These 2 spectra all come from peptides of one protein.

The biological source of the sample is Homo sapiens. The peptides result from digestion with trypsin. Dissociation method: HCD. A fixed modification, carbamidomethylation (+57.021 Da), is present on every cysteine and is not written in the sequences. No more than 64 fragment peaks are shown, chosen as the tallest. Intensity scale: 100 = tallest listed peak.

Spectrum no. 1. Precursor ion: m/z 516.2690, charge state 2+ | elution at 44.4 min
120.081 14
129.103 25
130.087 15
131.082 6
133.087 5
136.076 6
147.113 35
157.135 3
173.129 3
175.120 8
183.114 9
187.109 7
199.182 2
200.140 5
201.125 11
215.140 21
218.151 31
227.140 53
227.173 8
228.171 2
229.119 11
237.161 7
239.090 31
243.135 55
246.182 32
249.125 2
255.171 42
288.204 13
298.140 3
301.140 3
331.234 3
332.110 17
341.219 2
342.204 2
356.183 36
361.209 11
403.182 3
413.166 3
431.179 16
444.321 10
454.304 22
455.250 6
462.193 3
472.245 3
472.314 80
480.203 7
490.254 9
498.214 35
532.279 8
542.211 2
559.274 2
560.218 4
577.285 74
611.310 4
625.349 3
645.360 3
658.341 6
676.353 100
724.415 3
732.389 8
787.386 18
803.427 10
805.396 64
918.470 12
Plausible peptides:
- (ac)-ALEVSEDVK [confident]
Fragment ions: {"129.103": "y1-H2O", "130.087": "y1-NH3", "147.113": "y1", "187.109": "int(VS)", "201.125": "int(EV-CO)", "215.140": "int(LE-CO)", "227.140": "b2", "228.171": "y2-H2O", "229.119": "int(EV)", "243.135": "int(LE)", "246.182": "y2", "332.110": "int(SED)", "342.204": "int(LEV)", "356.183": "b3", "361.209": "y3", "431.179": "int(VSED)", "455.250": "b4", "472.245": "y4-H2O", "490.254": "y4", "559.274": "y5-H2O", "577.285": "y5", "658.341": "y6-H2O", "676.353": "y6", "787.386": "y7-H2O", "805.396": "y7"}

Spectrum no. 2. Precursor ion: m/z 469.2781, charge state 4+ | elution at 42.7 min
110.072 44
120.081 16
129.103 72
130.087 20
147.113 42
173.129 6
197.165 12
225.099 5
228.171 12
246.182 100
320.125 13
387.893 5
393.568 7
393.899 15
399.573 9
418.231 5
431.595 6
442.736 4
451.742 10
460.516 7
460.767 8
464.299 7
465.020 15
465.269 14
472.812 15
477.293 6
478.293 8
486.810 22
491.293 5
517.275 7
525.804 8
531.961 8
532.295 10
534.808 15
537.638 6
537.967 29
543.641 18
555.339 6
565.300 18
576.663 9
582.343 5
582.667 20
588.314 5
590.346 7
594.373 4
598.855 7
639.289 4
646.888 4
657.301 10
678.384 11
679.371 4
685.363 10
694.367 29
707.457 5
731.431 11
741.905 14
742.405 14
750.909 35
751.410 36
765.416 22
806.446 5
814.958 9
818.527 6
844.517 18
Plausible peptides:
- KLGLRPGIHHSLFGDVK [confident]
Fragment ions: {"110.072": "Imm-H", "120.081": "Imm-F", "129.103": "y1-H2O", "130.087": "y1-NH3", "147.113": "y1", "225.099": "int(HS)", "228.171": "y2-H2O", "246.182": "y2", "320.125": "int(FGD)", "399.573": "b11 3+", "418.231": "y4", "442.736": "y8-H2O 2+", "451.742": "y8 2+", "465.020": "precursor-NH3 4+", "465.269": "precursor-NH3 4+ isotope", "478.293": "b9-NH3 2+", "486.810": "b9 2+", "543.641": "b15 3+", "555.339": "b10 2+", "565.300": "y5", "576.663": "b16 3+", "582.667": "y16 3+", "590.346": "b11-NH3 2+", "598.855": "b11 2+", "646.888": "b12-NH3 2+", "678.384": "y6", "765.416": "y7", "806.446": "b15-NH3 2+", "814.958": "b15 2+", "818.527": "b8-NH3"}

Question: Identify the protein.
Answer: Melanoma-associated antigen D2 (MAGED2, Q9UNF1).

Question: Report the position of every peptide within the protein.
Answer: ALEVSEDVK (48-56), KLGLRPGIHHSLFGDVK (397-413).

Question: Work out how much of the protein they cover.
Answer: Covered residues: 26/606 (4%).